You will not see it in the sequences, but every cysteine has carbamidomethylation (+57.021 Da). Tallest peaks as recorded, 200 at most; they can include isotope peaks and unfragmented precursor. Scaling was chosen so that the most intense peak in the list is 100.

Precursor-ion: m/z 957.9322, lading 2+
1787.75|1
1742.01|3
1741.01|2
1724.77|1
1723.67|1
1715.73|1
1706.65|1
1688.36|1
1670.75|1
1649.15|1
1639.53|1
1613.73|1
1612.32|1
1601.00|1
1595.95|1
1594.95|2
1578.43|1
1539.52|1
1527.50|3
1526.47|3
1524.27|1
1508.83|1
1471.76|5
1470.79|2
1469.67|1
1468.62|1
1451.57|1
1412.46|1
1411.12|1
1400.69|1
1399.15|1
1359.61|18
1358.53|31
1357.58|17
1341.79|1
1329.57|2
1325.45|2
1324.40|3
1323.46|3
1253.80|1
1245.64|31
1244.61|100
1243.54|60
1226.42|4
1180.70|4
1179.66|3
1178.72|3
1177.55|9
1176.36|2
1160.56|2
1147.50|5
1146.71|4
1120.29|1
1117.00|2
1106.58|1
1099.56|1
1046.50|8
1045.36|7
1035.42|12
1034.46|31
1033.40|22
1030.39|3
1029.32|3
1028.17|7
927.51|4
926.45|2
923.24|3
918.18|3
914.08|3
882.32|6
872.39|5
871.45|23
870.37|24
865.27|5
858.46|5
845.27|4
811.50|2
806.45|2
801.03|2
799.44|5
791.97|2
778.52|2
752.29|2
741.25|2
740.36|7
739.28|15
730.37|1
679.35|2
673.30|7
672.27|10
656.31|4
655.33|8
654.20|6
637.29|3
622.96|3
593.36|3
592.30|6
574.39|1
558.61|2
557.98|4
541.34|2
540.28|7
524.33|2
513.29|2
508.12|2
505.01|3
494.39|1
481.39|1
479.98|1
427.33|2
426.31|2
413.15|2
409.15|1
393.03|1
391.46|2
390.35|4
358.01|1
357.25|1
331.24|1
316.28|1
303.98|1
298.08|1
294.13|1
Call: SLDELNPIYMM[Oxidation]SDSGAR
Match probability: 0.98
Calculated mass: 1913.8499 Da | Mass error: -0.0 ppm | Matched intensity: 33% | Bond coverage: 8 of 16 | Source protein: DNA-directed RNA polymerase subunit beta' (rpoC, P37871) | Taxon: Bacillus subtilis | Observed mass: 1913.850 Da
Interpreted peaks: [(390.35, "y4"), (592.30, "y6"), (739.28, "y7"), (870.37, "y8"), (1033.40, "y9"), (1243.54, "y11"), (1357.58, "y12"), (679.35, "y12²⁺"), (1470.79, "y13"), (672.27, "b6"), (882.32, "b8"), (1045.36, "b9"), (1323.46, "b11"), (1226.42, "y11-NH3"), (540.28, "b5-H2O"), (654.20, "b6-H2O"), (655.33, "b6-NH3"), (541.34, "b5-H2O+i"), (593.36, "y6+i"), (656.31, "b6-NH3+i"), (740.36, "y7+i")]

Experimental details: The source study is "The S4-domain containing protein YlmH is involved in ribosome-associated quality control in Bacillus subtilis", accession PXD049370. The sample comes from Bacillus subtilis subsp. subtilis str. 168. Experimental condition: strain: 168; material: cells; medium: LB; extract: anti-FLAG affinity pull-down, in-gel tryptic digest. The proteins underwent trypsin digestion. These spectra were measured on Q Exactive Plus. The fragment scans are low resolution (about ±0.5 m/z).